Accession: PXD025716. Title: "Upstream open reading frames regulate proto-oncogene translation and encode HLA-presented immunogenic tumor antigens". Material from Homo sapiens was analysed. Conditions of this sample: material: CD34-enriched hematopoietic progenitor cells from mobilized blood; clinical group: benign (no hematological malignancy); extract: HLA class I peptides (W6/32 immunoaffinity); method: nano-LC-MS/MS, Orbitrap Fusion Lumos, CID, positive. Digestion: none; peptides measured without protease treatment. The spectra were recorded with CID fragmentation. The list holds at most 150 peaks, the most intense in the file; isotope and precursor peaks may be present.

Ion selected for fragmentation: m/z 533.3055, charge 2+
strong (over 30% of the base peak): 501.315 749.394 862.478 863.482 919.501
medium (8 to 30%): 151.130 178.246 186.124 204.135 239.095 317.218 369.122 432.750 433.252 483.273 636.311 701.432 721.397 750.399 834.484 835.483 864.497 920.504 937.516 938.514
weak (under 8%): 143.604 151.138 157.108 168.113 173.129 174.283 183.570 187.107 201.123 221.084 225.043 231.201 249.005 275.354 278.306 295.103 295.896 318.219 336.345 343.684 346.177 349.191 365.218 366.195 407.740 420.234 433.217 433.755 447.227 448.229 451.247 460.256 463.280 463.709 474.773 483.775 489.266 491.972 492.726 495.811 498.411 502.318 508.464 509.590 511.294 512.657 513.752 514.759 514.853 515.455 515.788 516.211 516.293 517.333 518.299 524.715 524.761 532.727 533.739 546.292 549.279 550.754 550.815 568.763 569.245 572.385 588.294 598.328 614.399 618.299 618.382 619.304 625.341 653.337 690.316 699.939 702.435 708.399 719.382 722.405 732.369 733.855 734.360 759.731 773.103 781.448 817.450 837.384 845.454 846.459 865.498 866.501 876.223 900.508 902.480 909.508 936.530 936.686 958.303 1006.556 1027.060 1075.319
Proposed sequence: RQYTSLLGK (0.99)
Mods: none
Precursor mass error: -1.3 ppm
Backbone bonds with an ion: 8 of 8
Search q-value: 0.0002
From protein: Diablo IAP-binding mitochondrial protein (DIABLO, Q9NR28)
Position in protein: 115-123
Taxon: Homo sapiens
Observed mass: 1064.596 Da
Order not fixed by the main ion series: none
Peak annotations: 173.129 = int. SL-CO, 186.124 = y2-H2O, 187.107 = y2-NH3, 201.123 = int. SL, 204.135 = y2, 317.218 = y3, 318.219 = y3 M+1, 366.195 = b6-H2O 2+, 420.234 = a3, 448.229 = b3, 451.247 = b8-H2O 2+, 460.256 = b8 2+, 517.333 = y5, 549.279 = b4, 618.299 = b5-H2O, 618.382 = y6, 619.304 = b5-H2O M+1, 636.311 = b5, 721.397 = a6, 722.405 = a6 M+1, 732.369 = b6-NH3, 749.394 = b6, 750.399 = b6 M+1, 781.448 = y7, 834.484 = a7, 835.483 = a7 M+1, 845.454 = b7-NH3, 846.459 = b7-NH3 M+1, 862.478 = b7, 863.482 = b7 M+1, 902.480 = b8-NH3, 909.508 = y8, 919.501 = b8, 920.504 = b8 M+1